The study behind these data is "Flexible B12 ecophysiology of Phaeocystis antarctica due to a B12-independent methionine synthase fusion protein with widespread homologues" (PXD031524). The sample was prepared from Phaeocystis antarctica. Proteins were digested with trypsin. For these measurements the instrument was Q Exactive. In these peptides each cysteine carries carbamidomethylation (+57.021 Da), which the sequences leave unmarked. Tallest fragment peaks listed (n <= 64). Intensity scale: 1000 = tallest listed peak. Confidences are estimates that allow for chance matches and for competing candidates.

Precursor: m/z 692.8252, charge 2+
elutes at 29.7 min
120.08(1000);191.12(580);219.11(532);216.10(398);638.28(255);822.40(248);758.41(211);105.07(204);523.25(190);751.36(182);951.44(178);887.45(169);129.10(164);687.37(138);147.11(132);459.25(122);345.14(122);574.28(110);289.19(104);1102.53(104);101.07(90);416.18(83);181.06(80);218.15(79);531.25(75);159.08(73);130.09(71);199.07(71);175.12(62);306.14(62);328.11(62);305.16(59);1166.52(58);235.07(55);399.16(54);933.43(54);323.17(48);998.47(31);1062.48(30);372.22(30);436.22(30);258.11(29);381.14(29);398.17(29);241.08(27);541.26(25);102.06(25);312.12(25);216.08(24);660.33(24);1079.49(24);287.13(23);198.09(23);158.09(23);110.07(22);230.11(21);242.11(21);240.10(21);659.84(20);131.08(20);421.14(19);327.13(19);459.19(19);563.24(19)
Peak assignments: Imm-Q at 101.07, Imm-E at 102.06, Imm-F at 120.08, y1-H2O at 129.10, y1-NH3 at 130.09, int(AS-CO) at 131.08, y1 at 147.11, int(AS) at 159.08, a2 at 191.12, int(SQ-H2O) at 198.09, int(SQ) at 216.10, y2 at 218.15, b2 at 219.11, int(QE-CO) at 230.11, int(SM(ox)) at 235.07, int(QE-H2O) at 240.10, int(QE) at 258.11, int(ASQ) at 287.13, y3 at 289.19, b3 at 306.14, int(SQE-H2O) at 327.13, int(SQE) at 345.14, y4-CH4SO at 372.22, int(DSM(ox)A) at 421.14, y4 at 436.22, y5-CH4SO at 459.25, y5 at 523.25, y10-H2O 2+ at 531.25, b5 at 563.24, y6-CH4SO at 574.28, y6 at 638.28, y7-CH4SO at 687.37, y7 at 751.36, y8-CH4SO at 758.41, y8 at 822.40, y9-CH4SO at 887.45, y9-H2O at 933.43, y9 at 951.44, y10-NH3 at 1062.48
Likeliest peptide: FASQEALDSM(ox)AAK
Confidence in the match: 0.99
Calculated monoisotopic mass: 1383.6340 Da
Error: +1.3 ppm
Intensity explained: 82%
Backbone bonds with an ion: 11 of 12
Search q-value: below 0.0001
Neutral mass: 1383.636 Da
Order taken from the database: F1-A2